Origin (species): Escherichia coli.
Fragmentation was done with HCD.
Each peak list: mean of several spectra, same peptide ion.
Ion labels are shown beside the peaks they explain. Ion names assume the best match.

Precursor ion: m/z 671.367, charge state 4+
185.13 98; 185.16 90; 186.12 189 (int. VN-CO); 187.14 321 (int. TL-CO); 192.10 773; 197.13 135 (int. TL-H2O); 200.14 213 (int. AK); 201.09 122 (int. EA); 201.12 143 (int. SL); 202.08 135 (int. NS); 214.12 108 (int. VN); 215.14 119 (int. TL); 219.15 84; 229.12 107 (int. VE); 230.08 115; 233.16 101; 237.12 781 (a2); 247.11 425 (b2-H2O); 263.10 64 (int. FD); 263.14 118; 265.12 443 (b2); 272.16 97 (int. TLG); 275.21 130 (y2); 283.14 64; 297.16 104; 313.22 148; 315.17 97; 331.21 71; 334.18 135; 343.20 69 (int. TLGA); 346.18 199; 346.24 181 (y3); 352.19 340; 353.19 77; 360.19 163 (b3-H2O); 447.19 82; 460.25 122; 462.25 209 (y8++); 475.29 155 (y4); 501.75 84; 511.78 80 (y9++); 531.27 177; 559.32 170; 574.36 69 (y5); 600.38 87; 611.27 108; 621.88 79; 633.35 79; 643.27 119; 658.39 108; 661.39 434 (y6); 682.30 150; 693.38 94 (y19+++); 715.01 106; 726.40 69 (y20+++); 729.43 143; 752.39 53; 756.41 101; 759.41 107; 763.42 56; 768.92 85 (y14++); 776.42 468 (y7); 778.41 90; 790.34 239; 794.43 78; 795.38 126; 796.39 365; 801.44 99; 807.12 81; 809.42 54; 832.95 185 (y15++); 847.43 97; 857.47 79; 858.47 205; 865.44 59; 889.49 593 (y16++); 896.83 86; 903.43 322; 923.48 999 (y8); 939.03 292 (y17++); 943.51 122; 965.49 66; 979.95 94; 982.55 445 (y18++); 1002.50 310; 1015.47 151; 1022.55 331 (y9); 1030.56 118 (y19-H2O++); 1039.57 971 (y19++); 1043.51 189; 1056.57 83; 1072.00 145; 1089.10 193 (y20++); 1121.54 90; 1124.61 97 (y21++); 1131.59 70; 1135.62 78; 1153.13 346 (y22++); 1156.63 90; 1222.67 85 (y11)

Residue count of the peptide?
25 amino acid residues.

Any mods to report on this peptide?
Nope.

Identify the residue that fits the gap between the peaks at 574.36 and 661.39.
The gap equals 87.03 and corresponds to serine (S), which has a residue mass of 87.03.

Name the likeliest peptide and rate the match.
YTLGAVNSVIQRASSLVFDSVEAKK 99%

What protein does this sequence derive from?
Cystathionine beta-lyase MetC (metC, P06721), residues 19 to 43.

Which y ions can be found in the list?
y2, y3, y4, y5, y6, y7, y8, y9, y11, y14, y15, y16, y17, y18, y19, y20, y21 and y22.

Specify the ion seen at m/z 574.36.
m/z 574.36 is identified as y5, representing the last 5 residues (VEAKK), charge 1+.

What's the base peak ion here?
Identity of m/z 923.48: y8 - the last 8 residues (FDSVEAKK), charge 1+.